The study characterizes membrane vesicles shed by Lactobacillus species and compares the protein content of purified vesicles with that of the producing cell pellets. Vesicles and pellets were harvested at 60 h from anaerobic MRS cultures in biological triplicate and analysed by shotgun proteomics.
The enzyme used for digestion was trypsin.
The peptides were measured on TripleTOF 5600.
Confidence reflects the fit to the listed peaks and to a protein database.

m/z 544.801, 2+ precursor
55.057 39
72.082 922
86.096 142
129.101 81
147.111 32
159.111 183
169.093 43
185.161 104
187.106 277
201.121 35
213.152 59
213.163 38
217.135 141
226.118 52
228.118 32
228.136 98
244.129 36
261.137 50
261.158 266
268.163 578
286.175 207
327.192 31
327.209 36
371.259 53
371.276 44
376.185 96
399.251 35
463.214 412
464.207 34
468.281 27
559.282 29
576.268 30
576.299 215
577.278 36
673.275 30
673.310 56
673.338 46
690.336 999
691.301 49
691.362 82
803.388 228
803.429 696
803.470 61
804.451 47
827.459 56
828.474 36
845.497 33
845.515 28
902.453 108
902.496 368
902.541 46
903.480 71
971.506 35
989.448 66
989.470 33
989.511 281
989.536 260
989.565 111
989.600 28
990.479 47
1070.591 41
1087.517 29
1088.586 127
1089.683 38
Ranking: {"VSVINLSDNK": "confident"}
Modified residues: none | Explained intensity: 75% | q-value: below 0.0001 | Protein: Phosphoenolpyruvate carboxykinase (Lreu_1313, A5VL46) | Residues: 111-120 | Organism: Limosilactobacillus reuteri
Peaks accounted for: 72.082 -> imm(V), 86.096 -> imm(L/I), 129.101 -> y1-18, 147.111 -> y1, 159.111 -> a2, 169.093 -> b2-18, 185.161 -> internal VI-28, 187.106 -> b2, 201.121 -> internal LS, 213.163 -> internal VI, 228.136 -> internal IN, 244.129 -> y2-17, 261.158 -> y2, 268.163 -> b3-18, 286.175 -> b3, 371.259 -> a4, 376.185 -> y3, 399.251 -> b4, 463.214 -> y4, 559.282 -> y5-17, 576.299 -> y5, 673.310 -> y6-17, 690.336 -> y6, 803.429 -> y7, 828.474 -> b8, 902.496 -> y8, 971.506 -> y9-18, 989.536 -> y9, 1088.586 -> p